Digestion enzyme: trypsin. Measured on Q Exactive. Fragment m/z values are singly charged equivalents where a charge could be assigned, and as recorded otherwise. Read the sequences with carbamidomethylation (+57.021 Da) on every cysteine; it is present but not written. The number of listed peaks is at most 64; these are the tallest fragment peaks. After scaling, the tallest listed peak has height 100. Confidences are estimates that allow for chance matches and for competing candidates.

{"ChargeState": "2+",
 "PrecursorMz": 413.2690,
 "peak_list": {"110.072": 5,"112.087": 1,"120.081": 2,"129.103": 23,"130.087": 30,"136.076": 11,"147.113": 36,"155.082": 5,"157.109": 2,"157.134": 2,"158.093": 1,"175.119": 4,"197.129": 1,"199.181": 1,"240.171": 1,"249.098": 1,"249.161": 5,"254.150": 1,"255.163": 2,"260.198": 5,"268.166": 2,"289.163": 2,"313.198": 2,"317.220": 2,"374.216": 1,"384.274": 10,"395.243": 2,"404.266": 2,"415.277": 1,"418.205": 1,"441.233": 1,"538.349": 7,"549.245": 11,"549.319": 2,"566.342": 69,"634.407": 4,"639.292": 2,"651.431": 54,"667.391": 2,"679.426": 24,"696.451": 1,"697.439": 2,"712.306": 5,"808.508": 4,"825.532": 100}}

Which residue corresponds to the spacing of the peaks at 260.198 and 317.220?
Gap 57.022: glycine (G), residue mass 57.021.

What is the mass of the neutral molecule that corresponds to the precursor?
Neutral mass = 2 × (m/z − 1.00728) = 824.523 Da.

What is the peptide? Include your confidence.
RGVVPGIK, 95%

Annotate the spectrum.
  112.087 imm(R-17)
  129.103 y_1-18
  130.087 y_1-17
  147.113 y_1
  254.150 internal VPG
  255.163 b_5(2+)
  260.198 y_2
  268.166 internal PGI
  313.198 b_3
  317.220 y_3
  395.243 b_4-17
  404.266 p-18(2+)
  538.349 a_6
  549.319 b_6-17
  566.342 b_6
  651.431 a_7
  679.426 b_7
  825.532 p